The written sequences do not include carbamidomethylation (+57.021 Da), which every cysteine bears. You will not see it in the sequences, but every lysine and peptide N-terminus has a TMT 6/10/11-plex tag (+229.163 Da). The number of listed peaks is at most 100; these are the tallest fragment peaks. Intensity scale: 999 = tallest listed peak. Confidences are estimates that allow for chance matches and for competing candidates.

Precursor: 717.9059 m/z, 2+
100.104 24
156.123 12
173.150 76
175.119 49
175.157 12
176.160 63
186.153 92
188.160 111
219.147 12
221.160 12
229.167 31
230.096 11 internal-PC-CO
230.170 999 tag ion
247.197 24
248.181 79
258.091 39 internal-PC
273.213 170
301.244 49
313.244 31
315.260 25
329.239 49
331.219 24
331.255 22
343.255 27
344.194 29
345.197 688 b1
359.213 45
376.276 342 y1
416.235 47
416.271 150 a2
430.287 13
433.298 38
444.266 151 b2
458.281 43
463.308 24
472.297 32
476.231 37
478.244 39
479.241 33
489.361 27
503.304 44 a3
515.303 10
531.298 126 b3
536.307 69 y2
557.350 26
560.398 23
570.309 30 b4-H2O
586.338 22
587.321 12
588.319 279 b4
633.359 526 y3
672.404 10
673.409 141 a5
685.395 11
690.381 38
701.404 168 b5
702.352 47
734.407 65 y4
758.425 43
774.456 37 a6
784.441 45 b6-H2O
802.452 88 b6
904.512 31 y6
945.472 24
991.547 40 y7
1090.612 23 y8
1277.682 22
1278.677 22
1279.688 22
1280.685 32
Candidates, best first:
#1 DVSGLTPCK	99%
PTMs: only the fixed ones
Formula: C56[13C]8H109N13[15N]2O19S
Calculated mass: 1433.7954 Da
Precursor error: +1.3 ppm
Cleavages seen: 8 of 8
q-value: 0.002
From protein: Photosystem I reaction center subunit III (psaF, Q4G3B9)
Protein positions: 24-32
Taxon: Emiliania huxleyi
Measured neutral mass: 1433.797 Da
Peptide ends: one end was not made by the enzyme
Order taken from the database: none

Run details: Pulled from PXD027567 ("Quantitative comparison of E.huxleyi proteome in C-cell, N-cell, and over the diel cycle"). Species of origin: Emiliania huxleyi. Protease: trypsin. How were the spectra acquired? On Q Exactive HF, using HCD.